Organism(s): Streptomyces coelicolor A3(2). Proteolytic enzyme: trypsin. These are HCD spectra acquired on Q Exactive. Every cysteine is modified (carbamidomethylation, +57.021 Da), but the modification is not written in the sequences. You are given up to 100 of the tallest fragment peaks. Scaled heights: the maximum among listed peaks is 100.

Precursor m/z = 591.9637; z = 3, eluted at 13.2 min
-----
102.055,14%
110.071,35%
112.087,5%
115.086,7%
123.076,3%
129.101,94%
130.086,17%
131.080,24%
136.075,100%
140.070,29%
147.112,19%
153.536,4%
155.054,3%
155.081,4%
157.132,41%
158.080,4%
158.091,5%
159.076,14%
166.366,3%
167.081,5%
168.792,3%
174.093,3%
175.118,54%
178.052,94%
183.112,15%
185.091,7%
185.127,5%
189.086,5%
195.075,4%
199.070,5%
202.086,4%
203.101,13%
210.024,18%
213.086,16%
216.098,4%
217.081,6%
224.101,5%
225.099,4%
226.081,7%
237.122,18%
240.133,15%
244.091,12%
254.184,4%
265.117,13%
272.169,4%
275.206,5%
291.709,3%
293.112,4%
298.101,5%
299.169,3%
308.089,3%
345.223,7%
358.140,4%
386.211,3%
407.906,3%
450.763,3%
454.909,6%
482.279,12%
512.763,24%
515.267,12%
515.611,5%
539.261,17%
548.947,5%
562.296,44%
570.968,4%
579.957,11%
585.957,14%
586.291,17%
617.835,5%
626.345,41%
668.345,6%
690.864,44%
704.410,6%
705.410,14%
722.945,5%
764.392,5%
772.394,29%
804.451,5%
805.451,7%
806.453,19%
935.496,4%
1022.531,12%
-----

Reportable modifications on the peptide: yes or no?
No, none.

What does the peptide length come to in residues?
A total of 15 residues.

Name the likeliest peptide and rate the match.
ETYEKVAERGEHAVR
Chance of being right: 0.99

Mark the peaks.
[(102.055, "a1"), (110.071, "imm H"), (112.087, "imm R-NH3"), (136.075, "imm Y"), (158.091, "y1-NH3"), (175.118, "y1"), (203.101, "a2"), (213.086, "b2-H2O"), (237.122, "int. TY-CO"), (265.117, "int. TY"), (293.112, "int. YE"), (345.223, "y3"), (482.279, "y4"), (512.763, "y9 2+"), (515.267, "y13 3+"), (548.947, "y14 3+"), (562.296, "y10 2+"), (585.957, "precursor-H2O 3+"), (586.291, "precursor-NH3 3+"), (617.835, "y11-NH3 2+"), (626.345, "y11 2+"), (668.345, "y6"), (690.864, "y12 2+"), (772.394, "y13 2+")]